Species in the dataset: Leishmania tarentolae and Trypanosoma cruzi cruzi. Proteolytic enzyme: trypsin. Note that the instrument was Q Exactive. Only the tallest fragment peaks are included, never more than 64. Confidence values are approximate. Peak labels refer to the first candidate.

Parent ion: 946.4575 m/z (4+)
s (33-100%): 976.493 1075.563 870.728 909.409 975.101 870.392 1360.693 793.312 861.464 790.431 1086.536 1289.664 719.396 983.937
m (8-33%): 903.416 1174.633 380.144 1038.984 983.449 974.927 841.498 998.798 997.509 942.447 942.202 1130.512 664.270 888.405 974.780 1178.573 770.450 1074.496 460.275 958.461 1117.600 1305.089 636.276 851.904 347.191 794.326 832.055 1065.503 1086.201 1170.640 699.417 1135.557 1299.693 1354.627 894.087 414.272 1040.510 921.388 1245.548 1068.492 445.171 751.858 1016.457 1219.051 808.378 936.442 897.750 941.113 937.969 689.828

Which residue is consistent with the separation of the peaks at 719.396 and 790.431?
They sit 71.035 apart, and that matches alanine (A) (residue mass 71.037).

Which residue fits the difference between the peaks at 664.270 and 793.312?
The observed gap, 129.042, agrees with the residue mass of glutamate (E), 129.043.

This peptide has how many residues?
34 amino acid residues.

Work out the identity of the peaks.
y3 +AEK = 347.191, y4 +L = 460.275, y7 +STA = 719.396, y8 +A = 790.431, y9 +A = 861.464, y10 +D = 976.493, y11 +V = 1075.563, y12 +V = 1174.633, y13 +D = 1289.664, y14 +A = 1360.693, y28 3+ = 997.509, y29 3+ +E = 1040.510, y30 3+ +H = 1086.201, b3 +SYE = 380.144, b5 +FH = 664.270, b6 +E = 793.312, b12 2+ = 751.858, b14 2+ +AE = 851.904, b15 2+ +D = 909.409, b16 2+ +M = 974.927, b17 2+ +K = 1038.984, b18 2+ +A = 1074.496, b20 3+ +FQ = 808.378, b21 3+ +A = 832.055, b22 2+ +D = 1305.089, b22 3+ = 870.392, b23 2+ +V = 1354.627, b23 3+ = 903.416, b24 3+ +V = 936.442, b25 3+ +D = 974.780, b18-H2O 2+ = 1065.503, a5 = 636.276, p-NH3 4+ = 942.202, b22 3+ isotope = 870.728, p-NH3 4+ isotope = 942.447, y30 3+ isotope = 1086.536

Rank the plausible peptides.
SYEFHEPLRTQNAEDMKAFQADVVDAASTALAEK [confident]

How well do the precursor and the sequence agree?
Error +3.0 ppm vs. calculated m/z 946.4546.